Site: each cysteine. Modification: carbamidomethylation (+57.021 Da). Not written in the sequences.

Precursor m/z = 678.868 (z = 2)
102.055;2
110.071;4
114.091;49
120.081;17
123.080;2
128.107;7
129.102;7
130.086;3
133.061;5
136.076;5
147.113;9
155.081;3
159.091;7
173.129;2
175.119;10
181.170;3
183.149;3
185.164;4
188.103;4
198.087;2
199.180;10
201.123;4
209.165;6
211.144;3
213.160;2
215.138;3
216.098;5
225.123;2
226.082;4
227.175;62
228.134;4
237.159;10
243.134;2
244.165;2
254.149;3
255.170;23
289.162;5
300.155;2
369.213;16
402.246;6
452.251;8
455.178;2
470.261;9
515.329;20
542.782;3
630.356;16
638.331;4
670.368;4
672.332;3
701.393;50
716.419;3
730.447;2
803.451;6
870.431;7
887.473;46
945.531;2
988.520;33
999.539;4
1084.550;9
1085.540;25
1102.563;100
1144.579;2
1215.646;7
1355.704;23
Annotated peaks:
114.091: a1
159.091: W immonium
175.119: y1
188.103: NT-CO internal
198.087: NT-H2O internal
216.098: NT internal
227.175: a2
228.134: IN internal
237.159: b2-H2O
255.170: b2
289.162: y2
300.155: ADI internal
369.213: b3
402.246: y3
452.251: b4-H2O
470.261: b4
515.329: y4
542.782: y9-H2O²⁺
630.356: y5
638.331: b5-H2O
701.393: y6
887.473: y7
988.520: y8
1084.550: y9-H2O
1085.540: y9-NH3
1102.563: y9
1215.646: y10
Peptide: (+42.01)-VINTWADIINR (confidence 80%) / something unlisted (confidence 20%)

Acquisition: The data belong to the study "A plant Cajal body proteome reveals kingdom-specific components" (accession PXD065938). This sample is of Nicotiana benthamiana origin. The sample: material: leaf nuclear fractions and isolated Cajal bodies; extract: fluorescence-activated sorted nuclei and particles, crosslink reversed; method: label-free, Orbitrap Exploris 480, top20 HCD; pooled peak list. The protease here was trypsin. Peaks come from MaxQuant's processed lists, in which most multiply charged fragments are given as 1+.